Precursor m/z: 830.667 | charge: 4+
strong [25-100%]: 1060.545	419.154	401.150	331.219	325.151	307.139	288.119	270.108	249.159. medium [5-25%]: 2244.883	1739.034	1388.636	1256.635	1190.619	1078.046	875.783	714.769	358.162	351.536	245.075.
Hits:
1) EGTMLYLDELNAAEADVLLRLDEALDDRR - 0.60
Precursor neutral mass: 3318.639 Da
Interpreted peaks: 245.08 = internal DE; 270.11 = b3-H2O; 288.12 = b3; 331.22 = y2; 358.16 = internal LDE; 401.15 = b4-H2O; 419.15 = b4; 875.78 = y23^3+; 1078.05 = y19^2+; 1190.62 = y21-NH3^2+; 1256.64 = y22^2+

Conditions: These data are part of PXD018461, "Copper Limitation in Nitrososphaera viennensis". Taxon: Nitrososphaera viennensis EN76. Experimental condition: strain: EN76; material: cells; treatment: copper limitation (TETA chelator); time: 13 days; extract: TRIzol protein extract. The proteins were cleaved with trypsin. Instrument | Q Exactive Plus. Fragment peaks have been charge-reduced to 1+ wherever their charge could be determined.